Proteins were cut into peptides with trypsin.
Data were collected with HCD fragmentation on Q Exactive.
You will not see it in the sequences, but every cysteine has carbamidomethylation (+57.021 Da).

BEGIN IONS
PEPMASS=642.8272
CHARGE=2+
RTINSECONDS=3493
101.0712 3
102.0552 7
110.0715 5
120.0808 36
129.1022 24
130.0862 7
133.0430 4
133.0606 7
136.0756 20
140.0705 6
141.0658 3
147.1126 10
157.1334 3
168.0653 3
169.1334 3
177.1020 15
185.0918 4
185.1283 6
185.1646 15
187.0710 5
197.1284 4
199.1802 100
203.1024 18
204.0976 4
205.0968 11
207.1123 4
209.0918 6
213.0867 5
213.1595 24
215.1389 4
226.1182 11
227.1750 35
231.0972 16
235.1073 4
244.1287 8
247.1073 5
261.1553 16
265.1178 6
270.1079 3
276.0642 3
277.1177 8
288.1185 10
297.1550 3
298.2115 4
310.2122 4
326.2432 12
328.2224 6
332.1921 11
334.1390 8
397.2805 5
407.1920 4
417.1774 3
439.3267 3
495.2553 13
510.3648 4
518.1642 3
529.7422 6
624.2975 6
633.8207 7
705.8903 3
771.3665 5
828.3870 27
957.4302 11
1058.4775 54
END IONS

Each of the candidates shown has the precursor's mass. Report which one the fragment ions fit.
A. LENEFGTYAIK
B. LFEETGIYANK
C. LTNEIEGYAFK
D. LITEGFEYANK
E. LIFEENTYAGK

Result: D, LITEGFEYANK.

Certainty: near certain, 99%
Fragment matches:
* 102.0552 = imm(E)
* 120.0808 = imm(F)
* 129.1022 = y1-H2O
* 130.0862 = y1-NH3
* 136.0756 = imm(Y)
* 147.1126 = y1
* 177.1020 = int GF-CO
* 187.0710 = int EG
* 197.1284 = int IT-H2O
* 199.1802 = a2
* 203.1024 = int TE-CO
* 205.0968 = int GF
* 207.1123 = int YA-CO
* 213.0867 = int TE-H2O
* 215.1389 = int IT
* 227.1750 = b2
* 231.0972 = int TE
* 235.1073 = int YA
* 244.1287 = y2-NH3
* 261.1553 = y2
* 270.1079 = int TEG-H2O
* 277.1177 = int FE
* 288.1185 = int TEG
* 310.2122 = b3-H2O
* 328.2224 = b3
* 332.1921 = y3
* 334.1390 = int EGF
* 495.2553 = y4
* 529.7422 = y9^2
* 624.2975 = y5
* 633.8207 = precursor-H2O^2
* 771.3665 = y6
* 828.3870 = y7
* 957.4302 = y8
* 1058.4775 = y9